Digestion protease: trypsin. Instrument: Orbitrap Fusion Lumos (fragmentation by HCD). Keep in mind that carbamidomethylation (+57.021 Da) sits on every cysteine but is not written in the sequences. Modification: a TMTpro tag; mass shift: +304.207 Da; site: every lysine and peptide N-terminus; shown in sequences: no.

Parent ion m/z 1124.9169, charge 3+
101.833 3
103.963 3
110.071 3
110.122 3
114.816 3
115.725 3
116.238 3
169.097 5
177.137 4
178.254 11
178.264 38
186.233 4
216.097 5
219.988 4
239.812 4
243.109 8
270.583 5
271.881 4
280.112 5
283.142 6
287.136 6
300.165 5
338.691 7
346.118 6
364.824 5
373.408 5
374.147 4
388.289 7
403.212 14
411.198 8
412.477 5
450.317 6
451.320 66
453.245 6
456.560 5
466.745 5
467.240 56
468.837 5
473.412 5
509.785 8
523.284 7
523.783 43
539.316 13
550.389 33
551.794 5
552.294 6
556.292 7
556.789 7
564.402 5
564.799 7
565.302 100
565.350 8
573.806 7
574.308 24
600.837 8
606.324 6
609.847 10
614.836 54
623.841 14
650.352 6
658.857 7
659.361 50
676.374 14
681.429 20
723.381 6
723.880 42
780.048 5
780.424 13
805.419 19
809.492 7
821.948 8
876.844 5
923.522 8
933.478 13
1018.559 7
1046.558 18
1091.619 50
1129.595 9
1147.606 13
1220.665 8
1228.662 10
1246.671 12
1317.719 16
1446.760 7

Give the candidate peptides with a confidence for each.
{"AYHEQLTVAEITNACFEPANQMVK": "99%"}

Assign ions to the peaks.
y1 451.32
y2 550.39
y3 681.43
y4 809.49
y5 923.52
y7 1091.62
y8 1220.67
b2 539.32
b3 676.37
b3++ 338.69
b4 805.42
b4++ 403.21
b5 933.48
b5++ 467.24
b6 1046.56
b6++ 523.78
b7 1147.61
b7++ 574.31
b8 1246.67
b8++ 623.84
b9 1317.72
b9++ 659.36
b10 1446.76
b10++ 723.88
b11++ 780.42
b7-H2O 1129.60
b7-H2O++ 565.30
b8-H2O 1228.66
b8-H2O++ 614.84
b9-H2O++ 650.35
b12-H2O++ 821.95
a6 1018.56
internal PA 169.10
internal TN 216.10
internal NQ 243.11
internal PAN 283.14
internal TNA 287.14
internal NAC 346.12
internal NQM 374.15
internal PANQ 411.20
imm. H 110.07

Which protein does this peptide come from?
Tubulin alpha-1C chain (Tuba1c, P68373), residues 281 to 304.